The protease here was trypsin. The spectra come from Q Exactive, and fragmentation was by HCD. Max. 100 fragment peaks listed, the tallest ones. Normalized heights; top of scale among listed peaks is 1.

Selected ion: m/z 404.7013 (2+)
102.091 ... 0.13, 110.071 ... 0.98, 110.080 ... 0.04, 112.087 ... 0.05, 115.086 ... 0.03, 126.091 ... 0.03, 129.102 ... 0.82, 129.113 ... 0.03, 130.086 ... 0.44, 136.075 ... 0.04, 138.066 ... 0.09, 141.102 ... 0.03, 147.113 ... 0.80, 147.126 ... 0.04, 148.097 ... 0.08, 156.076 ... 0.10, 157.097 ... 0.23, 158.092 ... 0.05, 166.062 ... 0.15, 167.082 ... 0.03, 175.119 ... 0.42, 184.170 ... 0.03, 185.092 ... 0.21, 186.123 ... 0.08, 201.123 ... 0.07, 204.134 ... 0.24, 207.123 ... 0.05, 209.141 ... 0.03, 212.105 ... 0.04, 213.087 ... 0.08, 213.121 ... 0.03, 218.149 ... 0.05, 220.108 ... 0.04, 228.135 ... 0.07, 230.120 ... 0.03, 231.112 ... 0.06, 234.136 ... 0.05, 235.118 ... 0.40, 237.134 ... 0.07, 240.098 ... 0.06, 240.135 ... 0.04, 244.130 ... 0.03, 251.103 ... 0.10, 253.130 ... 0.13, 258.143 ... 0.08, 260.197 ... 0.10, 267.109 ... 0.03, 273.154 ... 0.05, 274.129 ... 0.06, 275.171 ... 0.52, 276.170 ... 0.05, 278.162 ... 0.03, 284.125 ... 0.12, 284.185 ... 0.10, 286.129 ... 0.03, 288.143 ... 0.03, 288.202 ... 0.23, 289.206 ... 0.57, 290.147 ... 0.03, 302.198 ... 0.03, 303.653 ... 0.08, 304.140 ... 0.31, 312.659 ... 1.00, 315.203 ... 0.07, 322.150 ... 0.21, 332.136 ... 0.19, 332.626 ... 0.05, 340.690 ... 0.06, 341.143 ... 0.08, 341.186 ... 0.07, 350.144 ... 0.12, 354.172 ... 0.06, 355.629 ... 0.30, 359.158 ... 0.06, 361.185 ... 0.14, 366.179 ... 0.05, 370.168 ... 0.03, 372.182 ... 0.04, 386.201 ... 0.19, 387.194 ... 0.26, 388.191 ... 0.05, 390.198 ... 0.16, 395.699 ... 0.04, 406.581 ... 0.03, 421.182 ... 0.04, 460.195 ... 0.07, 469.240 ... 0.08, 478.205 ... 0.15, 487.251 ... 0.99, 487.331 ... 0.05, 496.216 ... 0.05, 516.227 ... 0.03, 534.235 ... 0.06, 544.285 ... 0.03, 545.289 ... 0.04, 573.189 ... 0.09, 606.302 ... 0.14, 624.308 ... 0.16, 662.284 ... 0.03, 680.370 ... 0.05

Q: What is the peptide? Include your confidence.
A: SPHPDAGK
Probability correct: 99%

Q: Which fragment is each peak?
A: 312.659 = y6++, 487.251 = y5+, 110.071 = imm(H), 129.102 = y1-H2O+, 147.113 = y1+, 275.171 = y3+, 130.086 = y1-NH3+, 235.118 = internal-PH, 304.140 = b3-H2O+, 204.134 = y2+, 157.097 = a2+, 185.092 = b2+, 322.150 = b3+, 624.308 = y6+, 390.198 = y4+, 361.185 = y7++, 606.302 = y6-H2O+, 350.144 = internal-HPD, 284.125 = internal-PDA, 258.143 = y3-NH3+, 469.240 = y5-H2O+, 213.087 = internal-PD, 341.143 = internal-PDAG, 186.123 = y2-H2O+, 303.653 = y6-H2O++, 534.235 = b5+, 207.123 = internal-PH-CO, 421.182 = internal-HPDA, 395.699 = precursor-H2O++, 244.130 = y5++, 167.082 = b2-H2O+, 662.284 = b7+

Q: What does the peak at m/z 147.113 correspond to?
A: The signal at m/z 147.113 corresponds to y1+, namely the last residue (K), charge 1+.